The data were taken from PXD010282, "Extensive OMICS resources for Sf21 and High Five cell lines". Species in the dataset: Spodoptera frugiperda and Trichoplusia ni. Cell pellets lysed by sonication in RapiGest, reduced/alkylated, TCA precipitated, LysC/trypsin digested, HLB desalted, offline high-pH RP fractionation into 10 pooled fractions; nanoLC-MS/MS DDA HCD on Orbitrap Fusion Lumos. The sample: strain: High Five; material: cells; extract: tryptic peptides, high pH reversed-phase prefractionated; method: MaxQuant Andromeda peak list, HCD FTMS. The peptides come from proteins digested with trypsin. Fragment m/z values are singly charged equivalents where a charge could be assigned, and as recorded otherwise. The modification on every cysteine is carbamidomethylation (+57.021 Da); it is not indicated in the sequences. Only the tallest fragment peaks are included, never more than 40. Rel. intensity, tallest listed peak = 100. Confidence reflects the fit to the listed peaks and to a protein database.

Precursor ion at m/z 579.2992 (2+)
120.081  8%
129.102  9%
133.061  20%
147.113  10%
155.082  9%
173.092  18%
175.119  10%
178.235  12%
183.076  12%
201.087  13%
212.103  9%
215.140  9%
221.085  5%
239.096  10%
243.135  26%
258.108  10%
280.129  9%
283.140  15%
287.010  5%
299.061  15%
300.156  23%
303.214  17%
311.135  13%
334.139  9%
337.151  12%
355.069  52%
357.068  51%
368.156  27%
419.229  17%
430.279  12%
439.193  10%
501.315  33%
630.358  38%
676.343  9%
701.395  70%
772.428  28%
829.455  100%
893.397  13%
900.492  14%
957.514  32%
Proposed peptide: EAGAGAAEAALAR
Certainty: confident
Runners-up: none
PTMs: none
Monoisotopic mass: 1156.5836 Da
Share of listed intensity explained: 54%
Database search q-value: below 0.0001
Precursor neutral mass: 1156.584 Da
Residues the ladder does not order: E1-A2, A10-A12
Labelled peaks: 175.119 y1, 430.279 y4, 501.315 y5, 630.358 y6, 701.395 y7, 772.428 y8, 829.455 y9, 900.492 y10, 957.514 y11, 201.087 b2, 258.108 b3, 183.076 b2-H2O, 311.135 b4-H2O, 368.156 b5-H2O, 439.193 b6-H2O, 173.092 a2